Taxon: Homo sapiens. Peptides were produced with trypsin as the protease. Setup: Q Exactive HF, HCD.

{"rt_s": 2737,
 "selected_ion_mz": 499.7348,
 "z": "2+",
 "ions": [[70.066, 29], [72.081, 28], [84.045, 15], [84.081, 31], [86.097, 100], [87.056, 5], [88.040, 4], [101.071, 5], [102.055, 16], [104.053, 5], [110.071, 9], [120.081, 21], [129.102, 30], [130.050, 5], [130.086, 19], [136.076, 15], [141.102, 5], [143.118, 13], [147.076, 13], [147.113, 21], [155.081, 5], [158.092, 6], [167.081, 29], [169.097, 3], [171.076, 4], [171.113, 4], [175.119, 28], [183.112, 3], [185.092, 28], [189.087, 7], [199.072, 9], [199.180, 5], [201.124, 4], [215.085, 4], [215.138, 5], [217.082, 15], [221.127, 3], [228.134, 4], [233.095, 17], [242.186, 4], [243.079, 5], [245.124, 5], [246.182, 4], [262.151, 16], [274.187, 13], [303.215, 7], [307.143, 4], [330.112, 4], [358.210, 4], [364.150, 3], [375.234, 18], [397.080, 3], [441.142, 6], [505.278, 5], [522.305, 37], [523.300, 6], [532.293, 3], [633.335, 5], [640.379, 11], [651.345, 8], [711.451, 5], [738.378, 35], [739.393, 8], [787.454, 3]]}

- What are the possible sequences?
  EMSEFLSR
Est. probability: 99%

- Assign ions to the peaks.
  175.12: y1 +R | 262.15: y2 +S | 375.23: y3 +L | 522.31: y4 +F | 651.35: y5 +E | 738.38: y6 +S | 158.09: y1-17 | 245.12: y2-17 | 358.21: y3-17 | 505.28: y4-17 | 633.34: y5-18 | 243.08: b2-18 | 330.11: b3-18 | 102.06: a1 | 233.10: a2 | 183.11: int(LS-18) | 189.09: int(SE-28) | 199.07: int(SE-18) | 201.12: int(LS) | 217.08: int(SE) | 364.15: int(SEF) | 84.05: Imm-E-18 | 86.10: Imm-L/I | 104.05: Imm-M | 120.08: Imm-F

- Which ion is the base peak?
  m/z 86.097 is due to Imm-L/I, that is, the immonium ion of leucine or isoleucine.

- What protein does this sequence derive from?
  Unconventional myosin-VI (MYO6, Q9UM54), residues 1061 to 1068.

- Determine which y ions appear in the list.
  y1, y2, y3, y4, y5 and y6.

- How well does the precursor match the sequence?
  Calc. m/z 499.7342, error +1.2 ppm.